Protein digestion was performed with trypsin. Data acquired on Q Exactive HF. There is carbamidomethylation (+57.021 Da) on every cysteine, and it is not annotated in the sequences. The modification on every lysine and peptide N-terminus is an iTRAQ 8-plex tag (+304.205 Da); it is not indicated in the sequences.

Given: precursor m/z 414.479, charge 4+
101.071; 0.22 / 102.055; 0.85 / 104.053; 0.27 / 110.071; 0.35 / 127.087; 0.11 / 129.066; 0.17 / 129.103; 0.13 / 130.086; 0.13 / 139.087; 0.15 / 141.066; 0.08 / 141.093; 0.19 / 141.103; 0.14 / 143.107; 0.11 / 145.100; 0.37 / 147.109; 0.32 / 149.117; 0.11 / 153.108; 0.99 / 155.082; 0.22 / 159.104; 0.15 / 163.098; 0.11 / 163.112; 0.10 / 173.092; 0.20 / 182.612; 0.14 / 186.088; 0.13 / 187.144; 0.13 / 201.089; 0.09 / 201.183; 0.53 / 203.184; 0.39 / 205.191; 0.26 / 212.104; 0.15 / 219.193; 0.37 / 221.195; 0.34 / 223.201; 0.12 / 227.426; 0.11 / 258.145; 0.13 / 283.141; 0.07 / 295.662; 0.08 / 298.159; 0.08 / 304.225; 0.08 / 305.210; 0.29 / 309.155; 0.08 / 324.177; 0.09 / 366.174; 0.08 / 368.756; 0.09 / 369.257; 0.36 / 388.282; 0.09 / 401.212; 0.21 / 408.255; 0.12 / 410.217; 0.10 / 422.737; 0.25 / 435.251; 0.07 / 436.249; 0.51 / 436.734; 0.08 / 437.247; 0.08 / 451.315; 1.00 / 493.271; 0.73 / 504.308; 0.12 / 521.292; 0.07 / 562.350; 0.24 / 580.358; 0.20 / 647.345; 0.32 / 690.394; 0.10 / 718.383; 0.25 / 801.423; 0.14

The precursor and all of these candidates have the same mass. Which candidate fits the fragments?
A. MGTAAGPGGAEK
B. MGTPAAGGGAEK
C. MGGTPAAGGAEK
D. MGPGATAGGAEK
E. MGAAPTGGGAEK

Result: D, MGPGATAGGAEK.

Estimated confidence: very strong
Annotation: 451.315 -> y1 | 580.358 -> y2 | 436.249 -> b1 | 493.271 -> b2 | 647.345 -> b4 | 718.383 -> b5 | 562.350 -> y2-H2O | 801.423 -> b6-H2O | 408.255 -> a1 | 410.217 -> prec-NH3++++ | 283.141 -> int. GPGA | 102.055 -> Imm-E | 104.053 -> Imm-M | 305.210 -> tag ion